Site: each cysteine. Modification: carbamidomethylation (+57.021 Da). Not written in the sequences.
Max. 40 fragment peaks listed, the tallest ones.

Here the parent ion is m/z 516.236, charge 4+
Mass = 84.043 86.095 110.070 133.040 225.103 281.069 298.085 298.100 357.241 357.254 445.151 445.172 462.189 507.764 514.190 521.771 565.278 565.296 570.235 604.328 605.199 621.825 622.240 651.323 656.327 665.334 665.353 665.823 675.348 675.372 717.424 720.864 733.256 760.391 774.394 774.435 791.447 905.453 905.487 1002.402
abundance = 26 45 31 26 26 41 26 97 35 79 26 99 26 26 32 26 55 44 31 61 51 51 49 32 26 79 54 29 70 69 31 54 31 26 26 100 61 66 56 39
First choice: CHFCQSISHMVASCPLK
Confidence: very strong, 99%
Mods: only the fixed ones; Theoretical neutral mass: 2060.9053 Da; Explained intensity: 55%; Cleavages seen: 11 of 16; Taxon: Homo sapiens
Fragment assignments: 357.254 (y3 +PLK), 675.348 (y6 +ASC), 774.435 (y7 +V), 905.453 (y8 +M), 521.771 (y9²⁺ +H), 565.278 (y10²⁺ +S), 621.825 (y11²⁺ +I), 665.334 (y12²⁺ +S), 298.100 (b2 +CH), 445.172 (b3 +F), 605.199 (b4 +C), 733.256 (b5 +Q), 656.327 (y12-H2O²⁺), 720.864 (y13-NH3²⁺), 1002.402 (b8-H2O), 570.235 (b9-H2O²⁺), 86.095 (Imm-L/I), 110.070 (Imm-H)

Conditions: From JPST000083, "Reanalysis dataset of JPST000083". Organism(s): Homo sapiens. The sample: strain: 414C2 induced pluripotent stem cell line; material: cells. The proteins had been digested by trypsin. The instrument in this experiment was TripleTOF 5600.